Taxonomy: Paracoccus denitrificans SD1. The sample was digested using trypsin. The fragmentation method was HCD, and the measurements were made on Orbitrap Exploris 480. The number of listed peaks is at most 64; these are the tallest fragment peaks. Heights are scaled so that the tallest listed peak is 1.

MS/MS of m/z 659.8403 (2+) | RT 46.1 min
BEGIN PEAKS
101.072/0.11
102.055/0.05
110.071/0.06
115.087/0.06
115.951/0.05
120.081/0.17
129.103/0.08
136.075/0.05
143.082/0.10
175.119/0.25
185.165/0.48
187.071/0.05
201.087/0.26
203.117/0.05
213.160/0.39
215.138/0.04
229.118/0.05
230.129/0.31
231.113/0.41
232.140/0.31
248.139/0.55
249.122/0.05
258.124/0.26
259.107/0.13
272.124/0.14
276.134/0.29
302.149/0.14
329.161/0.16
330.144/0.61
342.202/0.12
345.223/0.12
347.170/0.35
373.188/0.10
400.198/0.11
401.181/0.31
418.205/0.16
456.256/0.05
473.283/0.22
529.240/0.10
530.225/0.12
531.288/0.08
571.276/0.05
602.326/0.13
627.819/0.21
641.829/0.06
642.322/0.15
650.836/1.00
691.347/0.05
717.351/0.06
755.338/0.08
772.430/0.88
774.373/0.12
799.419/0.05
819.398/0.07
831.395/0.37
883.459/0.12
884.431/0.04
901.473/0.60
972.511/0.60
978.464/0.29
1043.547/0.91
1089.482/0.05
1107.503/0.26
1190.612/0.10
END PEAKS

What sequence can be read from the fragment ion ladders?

The neutral mass of the precursor (m/z 659.8403, 2+) is 1317.666 Da.

The y series is read from the C-terminus and starts from water plus a proton (19.018):
y1 175.119: +156.101 = R
y3 345.223: +170.104 = a gap, perhaps A + V, or G + L/I
y4 473.283: +128.060 = Q
y5 602.326: +129.043 = E
y7 772.430: +170.104 = a gap, perhaps A + V, or G + L/I
y8 901.473: +129.043 = E
y9 972.511: +71.038 = A
y10 1043.547: +71.036 = A
y11 1190.612: +147.065 = F
The gap from the last y ion to the whole peptide (MH+) is 128.06, which corresponds to Q

Starting from a proton (1.007), the b series reads from the N-terminus:
b2 276.134: +275.127 = a gap, perhaps F + Q, or K + M(+15.99)
b3 347.170: +71.036 = A
b4 418.205: +71.035 = A
b ion 717.351: +299.146 = a gap, perhaps L/I + W

Partial sequence: QFAAE{170.104}EQ{170.104}R.

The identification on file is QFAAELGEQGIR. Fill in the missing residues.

LG accounts for the 170.104 gap (calc. 170.106).
GI accounts for the 170.104 gap (calc. 170.106).
Whole peptide: calculated 1317.668 Da, measured 1317.666.

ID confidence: very high, 99%
Marked peaks: y1 (175.12); y3 (345.22); y4 (473.28); y5 (602.33); y7 (772.43); y8 (901.47); y9 (972.51); y10 (1043.55); y11 (1190.61); b2 (276.13); b3 (347.17); b4 (418.21); b7 (717.35); y4-NH3 (456.26); y8-H2O (883.46); b2-H2O (258.12); b2-NH3 (259.11); b3-H2O (329.16); b3-NH3 (330.14); b4-H2O (400.20); b4-NH3 (401.18); b5-H2O (529.24); b5-NH3 (530.23); b6-H2O (642.32); a1 (101.07); a2 (248.14); precursor-H2O++ (650.84); internal AA-CO (115.09); internal AA (143.08); internal GE (187.07); internal AE (201.09); internal AAE (272.12); imm E (102.06); imm F (120.08)